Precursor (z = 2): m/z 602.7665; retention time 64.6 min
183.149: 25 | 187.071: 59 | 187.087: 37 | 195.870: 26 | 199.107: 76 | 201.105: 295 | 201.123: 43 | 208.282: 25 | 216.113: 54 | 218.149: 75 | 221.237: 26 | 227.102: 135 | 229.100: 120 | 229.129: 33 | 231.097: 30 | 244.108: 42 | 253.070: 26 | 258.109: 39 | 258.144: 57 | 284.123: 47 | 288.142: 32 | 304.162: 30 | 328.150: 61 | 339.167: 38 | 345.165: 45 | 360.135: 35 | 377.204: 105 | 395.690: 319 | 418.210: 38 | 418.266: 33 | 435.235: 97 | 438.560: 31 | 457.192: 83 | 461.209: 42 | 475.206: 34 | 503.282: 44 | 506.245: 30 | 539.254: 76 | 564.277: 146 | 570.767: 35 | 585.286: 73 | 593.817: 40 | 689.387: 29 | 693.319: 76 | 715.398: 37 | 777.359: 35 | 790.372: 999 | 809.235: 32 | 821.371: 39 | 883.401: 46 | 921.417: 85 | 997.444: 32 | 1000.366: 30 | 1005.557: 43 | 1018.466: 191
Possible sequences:
- GEPMPEEPYR (confident, 99%)
Mods: none | Precursor error: -3.8 ppm | Explained intensity: 62% | Bond coverage: 6 of 9 | Neutral mass: 1203.518 Da
Peak labels: 435.235 y3, 564.277 y4, 693.319 y5, 790.372 y6, 395.690 y6++, 921.417 y7, 461.209 y7++, 1018.466 y8, 187.071 b2, 284.123 b3, 418.210 y3-NH3, 199.107 internal EP-CO, 201.105 internal PM-CO, 227.102 internal EP, 229.100 internal PM

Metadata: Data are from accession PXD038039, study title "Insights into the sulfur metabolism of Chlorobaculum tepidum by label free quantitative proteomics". The sample originates from Chlorobaculum tepidum TLS. Sample conditions: material: whole cell lysate; time: 40 hours post incubation. Proteins were proteolysed with trypsin. Ions fragmented via HCD.